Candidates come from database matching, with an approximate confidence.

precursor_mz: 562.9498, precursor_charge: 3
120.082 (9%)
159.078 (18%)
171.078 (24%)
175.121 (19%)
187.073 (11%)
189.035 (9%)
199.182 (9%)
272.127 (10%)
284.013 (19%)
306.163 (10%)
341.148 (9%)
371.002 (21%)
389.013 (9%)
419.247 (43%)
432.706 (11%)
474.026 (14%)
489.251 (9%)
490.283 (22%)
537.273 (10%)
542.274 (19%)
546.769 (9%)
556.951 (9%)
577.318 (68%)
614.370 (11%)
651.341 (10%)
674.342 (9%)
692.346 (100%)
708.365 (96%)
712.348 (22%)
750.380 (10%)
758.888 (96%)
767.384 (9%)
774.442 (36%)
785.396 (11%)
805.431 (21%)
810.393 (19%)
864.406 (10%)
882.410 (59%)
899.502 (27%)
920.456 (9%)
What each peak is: y1 +R (175.121), y2 +M (306.163), y3 +I (419.247), y4 +A (490.283), y5 +S (577.318), y6 +D (692.346), y7 +L (805.431), y8 +D (920.456), y11^2+ +RPQ (651.341), y12^2+ +N (708.365), y13^2+ +T (758.888), b2 +(ac)-GA (171.078), b3 +T (272.127), b5 +NR (542.274), b7 +PQ (767.384), b8 +D (882.410), y6-H2O (674.342), y13-NH3^2+ (750.380), y14-H2O^2+ (785.396), b8-H2O (864.406), b8-H2O^2+ (432.706), b9-H2O^2+ (489.251), precursor-H2O^3+ (556.951), int SA (159.078), int PQD (341.148)
Proposed peptide: (ac)-GATNRPQDLDSAIMR (firm, 99%)
Modified residues: acetylation on the N-terminus
Chemical formula: C68H115N23O25S
Share of listed intensity explained: 75%
Cleavages seen: 12 of 14
Protein match: Outer mitochondrial transmembrane helix translocase (ATAD1, Q8NBU5)
Order not shown by the fragments: G1-A2, P6-Q7

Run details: The sample was sourced from Homo sapiens. Fragmentation | HCD.